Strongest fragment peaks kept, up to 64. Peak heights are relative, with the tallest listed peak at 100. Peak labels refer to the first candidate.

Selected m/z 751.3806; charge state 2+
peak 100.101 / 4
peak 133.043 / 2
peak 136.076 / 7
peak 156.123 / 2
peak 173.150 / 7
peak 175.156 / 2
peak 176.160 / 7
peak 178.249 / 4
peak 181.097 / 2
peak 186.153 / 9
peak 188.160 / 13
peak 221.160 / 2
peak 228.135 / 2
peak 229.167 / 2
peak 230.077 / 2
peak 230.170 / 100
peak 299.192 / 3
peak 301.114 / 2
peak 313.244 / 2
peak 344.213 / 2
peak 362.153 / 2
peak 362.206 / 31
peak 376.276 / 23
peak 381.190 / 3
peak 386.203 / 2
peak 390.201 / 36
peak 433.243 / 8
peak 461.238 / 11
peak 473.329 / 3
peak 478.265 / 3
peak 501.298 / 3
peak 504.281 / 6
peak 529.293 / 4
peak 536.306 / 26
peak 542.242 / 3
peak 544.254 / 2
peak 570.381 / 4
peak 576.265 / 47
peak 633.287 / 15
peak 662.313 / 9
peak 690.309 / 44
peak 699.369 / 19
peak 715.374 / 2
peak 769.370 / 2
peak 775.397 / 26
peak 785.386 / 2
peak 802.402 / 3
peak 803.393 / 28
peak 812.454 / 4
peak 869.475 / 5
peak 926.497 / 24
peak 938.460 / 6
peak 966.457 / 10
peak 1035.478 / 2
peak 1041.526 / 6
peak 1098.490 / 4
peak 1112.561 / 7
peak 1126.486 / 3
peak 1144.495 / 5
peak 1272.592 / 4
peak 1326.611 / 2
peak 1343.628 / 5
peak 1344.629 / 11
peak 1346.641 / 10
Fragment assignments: 230.170 is intact tag; 576.265 is b3; 690.309 is b5; 390.201 is b1; 362.206 is a1; 803.393 is b6; 775.397 is a6; 536.306 is y2; 926.497 is y6; 376.276 is y1; 699.369 is y3; 633.287 is b4; 461.238 is b2; 966.457 is b7; 662.313 is a5; 433.243 is a2; 1112.561 is y8; 136.076 is imm Y; 1041.526 is y7; 938.460 is a7; 869.475 is y5; 812.454 is y4; 1098.490 is a8; 1126.486 is b8; 133.043 is imm C(cam); 301.114 is ADGG internal; 230.077 is DGG internal; 228.135 is GGL internal; 785.386 is b6-H2O
Call: [TMT6plex]-C[Carbamidomethyl]ADGGLYC[Carbamidomethyl]K[TMT6plex]
Match probability: 99%
Close rivals: none close
Monoisotopic mass: 1500.7471 Da; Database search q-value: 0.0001; Protein match: 1,4-alpha-glucan-branching enzyme (GBE1, Q04446); Protein's organism: Homo sapiens

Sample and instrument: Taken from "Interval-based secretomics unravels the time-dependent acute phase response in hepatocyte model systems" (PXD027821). The sample was prepared from Homo sapiens. enzyme=trypsin. Data acquired on Q Exactive.